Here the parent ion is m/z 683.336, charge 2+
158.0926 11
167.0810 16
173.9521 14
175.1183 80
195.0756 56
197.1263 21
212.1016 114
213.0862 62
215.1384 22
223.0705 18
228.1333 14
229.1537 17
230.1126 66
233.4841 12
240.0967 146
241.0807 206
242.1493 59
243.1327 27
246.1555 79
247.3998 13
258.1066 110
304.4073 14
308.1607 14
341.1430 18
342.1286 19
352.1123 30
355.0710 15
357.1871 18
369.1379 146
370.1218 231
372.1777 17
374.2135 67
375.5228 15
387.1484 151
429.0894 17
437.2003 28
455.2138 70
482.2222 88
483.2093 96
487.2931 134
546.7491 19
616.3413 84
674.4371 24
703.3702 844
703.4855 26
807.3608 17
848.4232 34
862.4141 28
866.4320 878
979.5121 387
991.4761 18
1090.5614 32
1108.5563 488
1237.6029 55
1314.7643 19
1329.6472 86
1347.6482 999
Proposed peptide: QEELYSELQAR
Assignment confidence: confident
Not ruled out: none
Modified residues: none
Molecular formula: C58H92N16O22
Monoisotopic mass: 1364.6572 Da
Intensity explained: 71%
Source protein: Plectin (PLEC, Q15149)
Position in protein: 3358-3368
Residues the ladder does not order: none
Assignments: {"y1-NH3": 158.0926, "y1": 175.1183, "EL-CO internal": 215.1384, "a2": 230.1126, "b2-H2O": 240.0967, "b2-NH3": 241.0807, "LQ internal": 242.1493, "EL internal": 243.1327, "y2": 246.1555, "b2": 258.1066, "y3-NH3": 357.1871, "b3-H2O": 369.1379, "b3-NH3": 370.1218, "EEL internal": 372.1777, "y3": 374.2135, "b3": 387.1484, "b4-H2O": 482.2222, "b4-NH3": 483.2093, "y4": 487.2931, "y5": 616.3413, "y6": 703.3702, "y7-H2O": 848.4232, "y7": 866.4320, "y8": 979.5121, "y9-H2O": 1090.5614, "y9": 1108.5563, "y10": 1237.6029}

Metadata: Organism of origin: Homo sapiens. HCT116 cells, doxorubicin 1 µM and biotin 50 µM for 24 h, RIPA lysis, streptavidin bead enrichment of biotinylated proteins, on-bead trypsin digestion, label-free LC-MS/MS on Q Exactive (HCD). Conditions of this sample: strain: HCT116; material: cells; treatment: doxorubicin and biotin; dose: doxorubicin 1 µM; biotin 50 µM; time: 24 h; medium: McCoy's 5A with dialyzed FBS; extract: streptavidin enrichment of biotinylated proteins. The peptides result from digestion with trypsin. For these measurements the instrument was Q Exactive. Fragment m/z values are singly charged equivalents where a charge could be assigned, and as recorded otherwise.